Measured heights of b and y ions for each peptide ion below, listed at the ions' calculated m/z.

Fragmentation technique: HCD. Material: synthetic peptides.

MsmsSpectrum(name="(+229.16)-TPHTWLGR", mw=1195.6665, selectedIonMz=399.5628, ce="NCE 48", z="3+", mz_values=[175.119,232.140,283.168,331.218,345.224,428.271,531.304,565.330,632.352], intensity_values=[24.0,12.0,3.0,100.0,16.0,3.0,6.0,1.0,3.0], ion=["y1","y2","b3(2+)","b1","y3","b2","y4","b3","y5"])

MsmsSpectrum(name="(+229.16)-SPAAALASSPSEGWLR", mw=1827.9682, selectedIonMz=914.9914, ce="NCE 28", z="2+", mz_values=[175.119,317.202,485.292,531.304,556.329,627.366,740.450,756.894,811.488,844.431,898.520,931.463,985.552,1018.495,1089.532,1202.616,1273.654,1344.691,1512.781], intensity_values=[20.0,100.0,9.0,32.0,27.0,34.0,29.0,21.0,20.0,22.0,17.0,15.0,21.0,21.0,30.0,22.0,12.0,12.0,76.0], ion=["y1","b1","b3","y4","b4","b5","b6","y15(2+)","b7","y7","b8","y8","b9","y9","y10","y11","y12","y13","y15"])

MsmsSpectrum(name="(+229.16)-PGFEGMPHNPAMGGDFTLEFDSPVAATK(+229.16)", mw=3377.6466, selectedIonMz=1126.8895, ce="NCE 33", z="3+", mz_values=[376.276,477.323,541.768,548.361,598.790,619.398,647.316,660.355,682.835,717.377,748.355,776.866,815.519,848.417,862.890,902.551,936.424,945.470,986.948,1017.578,1043.490,1082.529,1092.048,1108.011,1164.646,1196.572,1239.059,1293.689,1406.773], intensity_values=[58.0,48.0,36.0,38.0,100.0,42.0,27.0,22.0,63.0,17.0,11.0,11.0,94.0,95.0,49.0,71.0,28.0,10.0,29.0,40.0,12.0,40.0,15.0,22.0,40.0,50.0,17.0,20.0,15.0], ion=["y1","y2","b8(2+)","y3","b9(2+)","y4","b10(2+)","b4","b11(2+)","b5","b12(2+)","b13(2+)","y6","b6","b15(2+)","y7","b16(2+)","b7","b17(2+)","y8","b18(2+)","b8","y19(2+)","b19(2+)","y9","b9","b21(2+)","y10","y11"])

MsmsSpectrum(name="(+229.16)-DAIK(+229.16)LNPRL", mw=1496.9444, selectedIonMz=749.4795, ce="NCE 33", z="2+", mz_values=[345.197,385.256,416.234,443.792,485.324,499.299,500.334,529.318,541.866,557.355,577.385,605.882,612.383,683.932,886.576,969.641,999.660,1082.725,1113.703,1153.762], intensity_values=[19.0,16.0,8.0,2.0,2.0,6.0,3.0,7.0,2.0,12.0,100.0,2.0,5.0,34.0,5.0,5.0,5.0,3.0,8.0,9.0], ion=["b1","y3","b2","b4(2+)","y6(2+)","y4","b5(2+)","b3","y7(2+)","b6(2+)","y8(2+)","b7(2+)","y5","b8(2+)","b4","y6","b5","y7","b6","y8"])

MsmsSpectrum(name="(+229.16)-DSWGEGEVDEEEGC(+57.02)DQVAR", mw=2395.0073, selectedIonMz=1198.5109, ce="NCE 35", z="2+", mz_values=[175.119,246.156,345.197,432.229,473.283,588.310,618.308,675.330,748.341,804.373,805.362,861.394,934.405,990.437,1063.447,1089.505,1192.490,1204.532,1307.517,1333.575,1406.585,1462.617,1535.628,1591.660,1592.649,1648.681,1721.692,1778.713,1923.739,1964.793], intensity_values=[32.0,10.0,69.0,48.0,100.0,9.0,23.0,17.0,3.0,31.0,35.0,10.0,14.0,28.0,12.0,11.0,37.0,28.0,9.0,7.0,8.0,6.0,2.0,5.0,14.0,1.0,3.0,7.0,4.0,2.0], ion=["y1","y2","b1","b2","y4","y5","b3","b4","y6","b5","y7","b6","y8","b7","y9","b8","y10","b9","y11","b10","y12","b11","y13","b12","y14","b13","y15","y16","b15","y17"])

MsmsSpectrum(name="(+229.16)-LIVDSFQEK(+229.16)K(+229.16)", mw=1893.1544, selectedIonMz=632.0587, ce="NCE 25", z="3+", mz_values=[343.254,367.270,376.276,431.792,456.338,495.821,555.407,569.355,612.871,670.434,719.919,757.466,759.950,776.461,862.576,904.534,1161.635], intensity_values=[14.0,17.0,5.0,3.0,8.0,4.0,3.0,2.0,100.0,42.0,19.0,3.0,6.0,28.0,2.0,2.0,6.0], ion=["b1","y2(2+)","y1","y3(2+)","b2","y4(2+)","b3","y5(2+)","y6(2+)","b4","y8(2+)","b5","b9(2+)","y9(2+)","y3","b6","b8"])

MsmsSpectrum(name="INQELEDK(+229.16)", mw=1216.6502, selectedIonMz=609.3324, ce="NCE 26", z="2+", mz_values=[228.134,356.193,367.218,376.276,485.235,491.303,495.769,552.790,598.320,620.345,727.362,733.429,862.472,990.531], intensity_values=[21.0,26.0,7.0,59.0,40.0,64.0,36.0,29.0,12.0,100.0,10.0,87.0,50.0,20.0], ion=["b2","b3","y4(2+)","y1","b4","y2","y6(2+)","y7(2+)","b5","y3","b6","y4","y5","y6"])

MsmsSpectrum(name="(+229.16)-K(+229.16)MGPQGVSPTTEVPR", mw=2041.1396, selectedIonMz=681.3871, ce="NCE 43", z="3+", mz_values=[175.119,272.172,294.218,359.738,371.240,388.249,400.219,436.775,500.283,500.804,529.315,578.849,587.428,601.330,622.365,702.378,718.469,721.416,775.490,799.431,886.463,934.521,985.531,1000.601,1042.553,1057.623,1156.691,1170.611,1243.723,1267.664,1324.686,1455.726], intensity_values=[41.0,57.0,22.0,26.0,48.0,62.0,3.0,9.0,18.0,68.0,100.0,38.0,28.0,18.0,54.0,18.0,11.0,7.0,13.0,34.0,27.0,2.0,6.0,8.0,14.0,10.0,7.0,4.0,2.0,6.0,7.0,5.0], ion=["y1","y2","b1(2+)","b2(2+)","y3","b3(2+)","y7(2+)","b4(2+)","y4","b5(2+)","b6(2+)","b7(2+)","b1","y5","b8(2+)","y6","b2","b10(2+)","b3","y7","y8","b14(2+)","y9","b5","y10","b6","b7","y11","b8","y12","y13","y14"])

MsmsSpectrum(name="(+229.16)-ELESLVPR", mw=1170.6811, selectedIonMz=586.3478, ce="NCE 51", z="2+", mz_values=[175.119,272.172,359.213,371.240,472.297,484.324,571.356,601.339,688.371,700.399,801.456,813.483], intensity_values=[52.0,43.0,68.0,5.0,46.0,3.0,12.0,100.0,61.0,2.0,4.0,4.0], ion=["y1","y2","b1","y3","b2","y4","y5","b3","b4","y6","b5","y7"])

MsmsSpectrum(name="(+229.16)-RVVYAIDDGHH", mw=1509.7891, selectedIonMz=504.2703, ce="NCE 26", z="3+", mz_values=[156.077,293.136,347.151,350.157,374.239,409.758,465.184,466.300,523.813,580.211,581.327,609.838,678.367,693.295,1161.646,1218.668], intensity_values=[100.0,1.0,1.0,9.0,1.0,2.0,6.0,2.0,25.0,2.0,38.0,16.0,73.0,1.0,1.0,7.0], ion=["y1","y2","y6(2+)","y3","b4(2+)","b5(2+)","y4","b6(2+)","b7(2+)","y5","b8(2+)","b9(2+)","b10(2+)","y6","b8","b9"])

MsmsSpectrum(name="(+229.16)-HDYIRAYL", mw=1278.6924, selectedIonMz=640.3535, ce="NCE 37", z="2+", mz_values=[132.102,295.165,367.229,379.705,457.756,482.256,493.274,522.303,574.806,635.388,645.319,758.403,798.451,913.478,914.505], intensity_values=[7.0,14.0,26.0,7.0,57.0,100.0,12.0,12.0,12.0,6.0,53.0,22.0,65.0,35.0,17.0], ion=["y1","y2","b1","b4(2+)","b5(2+)","b2","b6(2+)","y4","b7(2+)","y5","b3","b4","y6","y7","b5"])